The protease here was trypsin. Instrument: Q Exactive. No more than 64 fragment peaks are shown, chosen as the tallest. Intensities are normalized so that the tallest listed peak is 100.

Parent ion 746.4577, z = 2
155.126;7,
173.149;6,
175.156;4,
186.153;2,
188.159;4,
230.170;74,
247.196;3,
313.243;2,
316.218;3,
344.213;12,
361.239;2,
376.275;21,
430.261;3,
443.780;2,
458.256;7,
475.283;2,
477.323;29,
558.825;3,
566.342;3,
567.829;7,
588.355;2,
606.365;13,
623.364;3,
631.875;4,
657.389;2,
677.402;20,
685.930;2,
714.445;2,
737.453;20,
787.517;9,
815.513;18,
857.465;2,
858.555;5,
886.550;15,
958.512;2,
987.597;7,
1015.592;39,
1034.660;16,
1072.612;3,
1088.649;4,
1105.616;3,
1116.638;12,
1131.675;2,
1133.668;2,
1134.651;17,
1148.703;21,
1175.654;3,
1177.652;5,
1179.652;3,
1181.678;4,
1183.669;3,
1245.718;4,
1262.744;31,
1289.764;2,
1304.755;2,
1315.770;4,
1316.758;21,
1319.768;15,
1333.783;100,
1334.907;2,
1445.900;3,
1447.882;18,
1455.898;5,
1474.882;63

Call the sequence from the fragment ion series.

Precursor neutral mass is 1490.901 Da (m/z 746.4577, charge state 2+).

y-ion series, C-terminus onward, starting at 19.018 (water plus a proton):
y1 376.275: +357.257 = K(+229.16)
y2 477.323: +101.048 = T
y3 606.365: +129.042 = E
y4 677.402: +71.037 = A
y5 1034.660: +357.258 = K(+229.16)
y6 1148.703: +114.043 = N
Whole peptide (MH+) minus the last y ion: 343.21 = N with the terminal +229.16

b ladder from the N-terminus, baseline proton = 1.007:
b1 344.213: +343.206 = N with the terminal +229.16
b2 458.256: +114.043 = N
b3 815.513: +357.257 = K(+229.16)
b4 886.550: +71.037 = A
b5 1015.592: +129.042 = E
b6 1116.638: +101.046 = T
What remains between the final b ion and the whole peptide (MH+, less water)? 357.26 = K(+229.16)

Match = [TMT6plex]-NNK[TMT6plex]AETK[TMT6plex], mass (calc.) = 1490.903 Da.

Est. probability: 99%
What each peak is: 376.275 is y1; 477.323 is y2; 606.365 is y3; 677.402 is y4; 1034.660 is y5; 1148.703 is y6; 344.213 is b1; 458.256 is b2; 815.513 is b3; 886.550 is b4; 443.780 is b4²⁺; 1015.592 is b5; 1116.638 is b6; 558.825 is b6²⁺; 588.355 is y3-H2O; 1131.675 is y6-NH3; 566.342 is y6-NH3²⁺; 316.218 is a1; 430.261 is a2; 787.517 is a3; 858.555 is a4; 987.597 is a5; 1088.649 is a6; 737.453 is parent-H2O²⁺; 230.170 is intact tag